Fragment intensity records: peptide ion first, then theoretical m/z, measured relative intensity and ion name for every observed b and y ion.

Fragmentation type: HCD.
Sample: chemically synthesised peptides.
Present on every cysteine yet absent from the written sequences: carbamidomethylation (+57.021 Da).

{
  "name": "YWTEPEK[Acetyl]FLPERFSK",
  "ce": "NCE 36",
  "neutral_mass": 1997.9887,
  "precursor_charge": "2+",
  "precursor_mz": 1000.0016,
  "mz": [1649.85, 1548.81, 1419.76, 1322.71, 1193.67, 1023.56, 876.49, 763.41, 710.39, 666.36, 537.31, 451.20, 381.21, 350.15, 234.14],
  "intensity": [16, 11, 97, 11, 29, 40, 40, 100, 12, 3, 16, 16, 6, 57, 4],
  "ann": ["y13", "y12", "y11", "y10", "y9", "y8", "y7", "y6", "y11++", "y5", "y4", "b3", "y3", "b2", "y2"]
}

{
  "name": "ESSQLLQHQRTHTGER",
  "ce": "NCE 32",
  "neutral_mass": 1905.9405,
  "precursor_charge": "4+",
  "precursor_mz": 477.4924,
  "mz": [802.42, 738.39, 700.34, 681.85, 625.31, 599.29, 593.31, 564.30, 561.28, 535.29, 492.75, 492.60, 462.23, 454.90, 428.72, 417.21, 403.21, 374.52, 361.18, 231.62, 217.08, 175.12],
  "intensity": [4, 36, 4, 56, 72, 5, 15, 39, 89, 7, 40, 100, 13, 75, 16, 9, 5, 21, 9, 1, 4, 17],
  "ann": ["y13++", "y12++", "y6", "y11++", "y10++", "y5", "y15+++", "y14+++", "y9++", "y13+++", "y8++", "y12+++", "y4", "y11+++", "y7++", "y10+++", "b10+++", "y9+++", "y3", "y4++", "b2", "y1"]
}

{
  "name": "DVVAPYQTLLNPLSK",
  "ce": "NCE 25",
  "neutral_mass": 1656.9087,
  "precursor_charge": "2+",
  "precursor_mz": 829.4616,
  "mz": [1443.82, 1344.75, 1273.72, 1176.66, 1100.60, 1013.60, 885.54, 874.43, 784.49, 722.41, 672.88, 671.41, 637.36, 588.83, 558.32, 482.26, 444.28, 385.21, 314.17, 234.14, 215.10, 147.11],
  "intensity": [4, 24, 100, 7, 3, 10, 13, 2, 5, 4, 51, 12, 82, 1, 14, 3, 22, 29, 81, 6, 42, 3],
  "ann": ["y13", "y12", "y11", "y10", "b10", "y9", "y8", "b8", "y7", "y13++", "y12++", "y6", "y11++", "y10++", "y5", "b5", "y4", "b4", "b3", "y2", "b2", "y1"]
}

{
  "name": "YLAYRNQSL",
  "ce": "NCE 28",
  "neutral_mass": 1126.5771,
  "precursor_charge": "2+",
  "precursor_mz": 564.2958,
  "mz": [996.49, 964.52, 909.46, 851.44, 781.40, 780.40, 617.34, 348.19, 277.15, 219.13, 132.10],
  "intensity": [4, 11, 8, 100, 8, 23, 6, 6, 29, 10, 5],
  "ann": ["b8", "y8", "b7", "y7", "b6", "y6", "y5", "b3", "b2", "y2", "y1"]
}

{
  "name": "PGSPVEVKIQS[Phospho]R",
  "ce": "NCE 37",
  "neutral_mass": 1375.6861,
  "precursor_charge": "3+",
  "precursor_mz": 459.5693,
  "mz": [711.35, 567.28, 438.23, 339.17, 242.11, 175.12, 155.08],
  "intensity": [8, 39, 37, 34, 76, 80, 100],
  "ann": ["y5", "b6", "b5", "b4", "b3", "y1", "b2"]
}